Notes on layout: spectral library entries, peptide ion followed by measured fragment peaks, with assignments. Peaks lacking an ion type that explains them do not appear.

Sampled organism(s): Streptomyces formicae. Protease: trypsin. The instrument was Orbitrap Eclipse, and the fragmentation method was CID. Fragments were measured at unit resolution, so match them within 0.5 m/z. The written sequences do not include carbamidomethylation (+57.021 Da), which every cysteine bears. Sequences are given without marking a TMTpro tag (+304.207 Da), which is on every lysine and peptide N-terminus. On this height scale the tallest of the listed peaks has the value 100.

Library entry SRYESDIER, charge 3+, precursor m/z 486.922
- [911.40,6%] "y7"
- [748.29,5%] "y6"
- [694.39,6%] "b3-NH3"
- [642.84,95%] "b8++"
- [619.32,21%] "y5"
- [578.29,24%] "b7++"
- [531.26,8%] "b2-NH3"
- [521.74,100%] "b6++"
- [480.83,31%] "prec-H2O+++"
- [420.70,19%] "b4++"
- [417.22,56%] "y3"
- [392.25,5%] "b1"
- [274.69,8%] "b2++"
- [175.06,20%] "y1"
- [158.06,4%] "y1-NH3"
How sure: almost certain, 99%

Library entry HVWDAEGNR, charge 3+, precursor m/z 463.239
- [848.33,11%] "y7 isotope"
- [847.36,47%] "y7"
- [662.25,21%] "y6 isotope"
- [661.25,96%] "y6"
- [546.21,46%] "y5"
- [542.33,11%] "b2 isotope"
- [541.31,62%] "b2"
- [521.89,30%] "b6++"
- [475.16,21%] "y4"
- [473.65,7%] "y8++"
- [443.21,12%] "b1 isotope"
- [442.24,100%] "b1"
- [424.27,37%] "y7++"
- [421.76,84%] "b4++"
- [415.63,22%] "y7-NH3++ or y7-H2O++"
- [414.19,6%] "a1"
- [364.19,71%] "b3++"
- [346.18,22%] "y3"
- [271.15,23%] "y2-H2O or b2++"
- [221.61,15%] "b1++"
- [175.00,3%] "y1"
- [159.05,16%] "imm(W)"
How sure: almost certain, 99%